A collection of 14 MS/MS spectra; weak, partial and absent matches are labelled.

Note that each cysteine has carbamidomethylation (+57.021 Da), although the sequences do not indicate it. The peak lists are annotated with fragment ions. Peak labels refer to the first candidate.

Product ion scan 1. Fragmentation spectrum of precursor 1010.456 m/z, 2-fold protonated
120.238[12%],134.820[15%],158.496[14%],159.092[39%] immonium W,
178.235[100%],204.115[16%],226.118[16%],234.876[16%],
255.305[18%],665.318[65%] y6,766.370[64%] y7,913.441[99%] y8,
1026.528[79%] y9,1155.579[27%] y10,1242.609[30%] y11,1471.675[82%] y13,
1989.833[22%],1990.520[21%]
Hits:
  FSWQDNSELFTSTSNTR, probability 90%
Precursor neutral mass: 2018.897 Da

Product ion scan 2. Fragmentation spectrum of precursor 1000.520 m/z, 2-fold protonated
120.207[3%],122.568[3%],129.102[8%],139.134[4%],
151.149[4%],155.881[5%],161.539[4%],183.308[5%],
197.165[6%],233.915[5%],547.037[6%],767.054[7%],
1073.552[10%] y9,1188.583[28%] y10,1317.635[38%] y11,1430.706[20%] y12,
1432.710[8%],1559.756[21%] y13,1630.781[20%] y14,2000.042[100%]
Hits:
  KIQAELEDTNIELEAQR, probability 90%
Precursor neutral mass: 1999.025 Da

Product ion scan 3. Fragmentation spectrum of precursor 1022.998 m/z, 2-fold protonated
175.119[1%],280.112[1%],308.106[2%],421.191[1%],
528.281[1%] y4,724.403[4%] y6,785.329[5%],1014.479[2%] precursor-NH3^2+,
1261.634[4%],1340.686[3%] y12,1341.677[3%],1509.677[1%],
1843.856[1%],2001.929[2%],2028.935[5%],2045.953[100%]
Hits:
  VAMSTNTPSTTTEPVFFSK, probability 60%
Precursor neutral mass: 2043.981 Da

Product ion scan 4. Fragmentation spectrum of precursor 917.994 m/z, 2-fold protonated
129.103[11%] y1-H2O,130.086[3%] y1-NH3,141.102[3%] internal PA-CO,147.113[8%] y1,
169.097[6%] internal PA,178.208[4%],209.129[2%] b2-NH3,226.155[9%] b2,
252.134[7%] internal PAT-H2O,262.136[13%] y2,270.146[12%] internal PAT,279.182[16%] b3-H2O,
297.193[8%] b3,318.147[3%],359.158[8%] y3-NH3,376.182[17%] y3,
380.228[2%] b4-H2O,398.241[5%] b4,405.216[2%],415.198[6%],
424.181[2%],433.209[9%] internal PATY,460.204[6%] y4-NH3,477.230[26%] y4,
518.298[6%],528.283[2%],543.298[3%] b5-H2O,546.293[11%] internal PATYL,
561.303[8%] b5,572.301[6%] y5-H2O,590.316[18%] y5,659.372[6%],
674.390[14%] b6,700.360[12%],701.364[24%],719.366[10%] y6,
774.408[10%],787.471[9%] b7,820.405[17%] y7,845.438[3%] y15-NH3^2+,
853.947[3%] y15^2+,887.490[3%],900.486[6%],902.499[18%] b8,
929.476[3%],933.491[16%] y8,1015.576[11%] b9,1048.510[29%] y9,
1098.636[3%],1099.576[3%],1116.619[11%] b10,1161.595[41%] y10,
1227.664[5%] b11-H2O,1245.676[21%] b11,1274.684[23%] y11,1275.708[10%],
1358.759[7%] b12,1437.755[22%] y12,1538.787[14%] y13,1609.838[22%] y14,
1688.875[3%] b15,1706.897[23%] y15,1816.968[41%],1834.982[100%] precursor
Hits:
  KPATYLLDITELTNDK, probability 99%
Precursor neutral mass: 1833.973 Da

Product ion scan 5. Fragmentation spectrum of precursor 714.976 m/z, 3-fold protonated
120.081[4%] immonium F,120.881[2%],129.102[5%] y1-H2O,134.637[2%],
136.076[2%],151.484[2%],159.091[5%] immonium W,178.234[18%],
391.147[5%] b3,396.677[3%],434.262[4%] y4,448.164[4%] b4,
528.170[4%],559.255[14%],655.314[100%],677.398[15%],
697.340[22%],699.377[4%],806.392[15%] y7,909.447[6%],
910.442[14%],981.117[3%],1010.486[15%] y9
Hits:
  M[Oxidation]GWGSNNQNQGFEDQSTVK, probability 90%
Precursor neutral mass: 2141.906 Da

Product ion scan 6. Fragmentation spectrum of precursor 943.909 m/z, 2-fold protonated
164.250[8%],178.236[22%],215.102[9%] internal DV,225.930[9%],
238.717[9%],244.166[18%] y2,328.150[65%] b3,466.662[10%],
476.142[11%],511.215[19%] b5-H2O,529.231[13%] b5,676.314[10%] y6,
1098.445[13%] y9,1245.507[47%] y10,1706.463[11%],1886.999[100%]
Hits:
  [Acetyl]-ADVNSLFDCFDDTTPK, probability 90%
Precursor neutral mass: 1885.803 Da

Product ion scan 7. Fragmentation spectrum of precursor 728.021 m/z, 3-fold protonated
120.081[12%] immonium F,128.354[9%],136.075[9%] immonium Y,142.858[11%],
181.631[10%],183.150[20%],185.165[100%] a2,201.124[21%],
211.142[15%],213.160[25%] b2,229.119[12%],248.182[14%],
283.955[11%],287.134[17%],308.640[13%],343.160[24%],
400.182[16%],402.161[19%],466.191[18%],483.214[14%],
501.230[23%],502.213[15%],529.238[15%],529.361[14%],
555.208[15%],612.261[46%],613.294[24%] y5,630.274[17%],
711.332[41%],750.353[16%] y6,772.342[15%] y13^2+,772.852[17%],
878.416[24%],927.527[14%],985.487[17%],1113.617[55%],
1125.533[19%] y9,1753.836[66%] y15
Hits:
  LVTDPLGDVM[Oxidation]DFIHSYTSR, probability 90%
Precursor neutral mass: 2181.041 Da

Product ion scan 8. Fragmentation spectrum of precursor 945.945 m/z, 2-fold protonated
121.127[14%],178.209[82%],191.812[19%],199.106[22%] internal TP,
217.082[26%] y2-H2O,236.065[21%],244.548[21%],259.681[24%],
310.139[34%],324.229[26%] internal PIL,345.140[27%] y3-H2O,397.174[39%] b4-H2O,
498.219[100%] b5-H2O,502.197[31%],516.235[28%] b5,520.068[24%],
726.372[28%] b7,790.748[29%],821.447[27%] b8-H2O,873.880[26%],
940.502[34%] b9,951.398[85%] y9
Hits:
  SPETTPILTPTESSSQES, probability 60%
Precursor neutral mass: 1889.875 Da

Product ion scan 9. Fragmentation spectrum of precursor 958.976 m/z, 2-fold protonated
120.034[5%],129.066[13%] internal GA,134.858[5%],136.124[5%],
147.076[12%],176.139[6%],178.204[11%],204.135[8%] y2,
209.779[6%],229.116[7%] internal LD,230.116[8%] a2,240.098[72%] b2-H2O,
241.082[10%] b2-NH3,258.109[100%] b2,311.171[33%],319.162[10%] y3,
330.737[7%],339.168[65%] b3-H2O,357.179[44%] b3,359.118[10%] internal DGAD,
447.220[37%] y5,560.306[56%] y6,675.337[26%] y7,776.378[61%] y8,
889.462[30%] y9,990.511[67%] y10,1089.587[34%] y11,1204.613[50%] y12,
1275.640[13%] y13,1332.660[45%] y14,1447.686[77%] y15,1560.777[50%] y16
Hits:
  EQVLDGADVTITDLGADGK, probability 99%
Precursor neutral mass: 1915.937 Da

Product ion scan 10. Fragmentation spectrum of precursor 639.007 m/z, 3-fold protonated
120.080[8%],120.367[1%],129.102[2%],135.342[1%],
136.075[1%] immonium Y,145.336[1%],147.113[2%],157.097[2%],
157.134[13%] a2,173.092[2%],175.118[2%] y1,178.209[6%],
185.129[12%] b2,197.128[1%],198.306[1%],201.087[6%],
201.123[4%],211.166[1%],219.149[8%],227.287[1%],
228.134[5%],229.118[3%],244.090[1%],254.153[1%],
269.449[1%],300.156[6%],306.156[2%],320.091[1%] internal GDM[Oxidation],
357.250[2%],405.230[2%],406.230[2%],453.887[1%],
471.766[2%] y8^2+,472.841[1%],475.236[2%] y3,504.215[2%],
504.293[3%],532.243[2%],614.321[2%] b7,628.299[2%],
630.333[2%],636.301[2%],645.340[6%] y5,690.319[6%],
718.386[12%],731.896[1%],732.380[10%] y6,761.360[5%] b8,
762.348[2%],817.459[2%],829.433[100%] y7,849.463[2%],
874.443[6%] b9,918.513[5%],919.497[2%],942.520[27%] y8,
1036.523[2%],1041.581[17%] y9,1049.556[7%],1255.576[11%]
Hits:
  IAVSAGDM[Oxidation]IVIPSGIYHR, probability 99%
Precursor neutral mass: 1913.999 Da

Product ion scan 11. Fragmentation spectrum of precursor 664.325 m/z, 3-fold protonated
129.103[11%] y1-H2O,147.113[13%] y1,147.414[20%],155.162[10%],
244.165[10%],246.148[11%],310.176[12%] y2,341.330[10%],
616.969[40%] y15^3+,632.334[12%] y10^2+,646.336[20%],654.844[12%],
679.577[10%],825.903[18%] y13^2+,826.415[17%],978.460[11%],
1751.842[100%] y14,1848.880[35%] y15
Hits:
  AAPTEEEPRELTLDEYK, probability 90%
Precursor neutral mass: 1989.953 Da

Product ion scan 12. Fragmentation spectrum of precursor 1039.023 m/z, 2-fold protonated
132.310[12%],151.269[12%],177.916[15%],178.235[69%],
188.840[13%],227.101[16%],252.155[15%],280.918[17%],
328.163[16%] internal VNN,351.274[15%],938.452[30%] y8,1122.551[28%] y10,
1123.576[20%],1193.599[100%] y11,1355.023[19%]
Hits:
  LDATGVNNVAALGNMIM[Oxidation]TQK, probability 30%
  LDATGVNNVAALGNM[Oxidation]IMTQK, probability 30%
Precursor neutral mass: 2076.031 Da

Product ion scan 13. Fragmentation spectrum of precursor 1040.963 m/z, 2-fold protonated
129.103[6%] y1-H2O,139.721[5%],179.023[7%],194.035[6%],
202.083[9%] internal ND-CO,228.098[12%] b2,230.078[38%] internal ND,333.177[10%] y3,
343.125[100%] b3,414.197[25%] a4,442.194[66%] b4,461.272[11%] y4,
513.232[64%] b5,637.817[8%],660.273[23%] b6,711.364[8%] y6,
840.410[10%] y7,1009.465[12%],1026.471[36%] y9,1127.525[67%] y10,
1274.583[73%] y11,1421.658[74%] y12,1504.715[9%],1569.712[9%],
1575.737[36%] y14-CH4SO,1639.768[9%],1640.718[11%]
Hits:
  [Acetyl]-ANDVAM[Oxidation]FFTGEESYKGEK, probability 99%
Precursor neutral mass: 2079.911 Da

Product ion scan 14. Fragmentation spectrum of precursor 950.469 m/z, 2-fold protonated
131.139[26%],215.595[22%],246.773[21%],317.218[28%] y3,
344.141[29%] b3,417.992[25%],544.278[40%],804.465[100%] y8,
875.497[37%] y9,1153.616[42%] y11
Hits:
  DDLFQQMFAPFGSVAVK, probability 90%
Precursor neutral mass: 1898.923 Da

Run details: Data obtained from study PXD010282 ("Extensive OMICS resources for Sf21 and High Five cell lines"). Organisms in this study: Spodoptera frugiperda and Trichoplusia ni. Enzyme used for proteolysis: trypsin. The peak lists were processed by MaxQuant, which moves fragments of known charge to their 1+ m/z.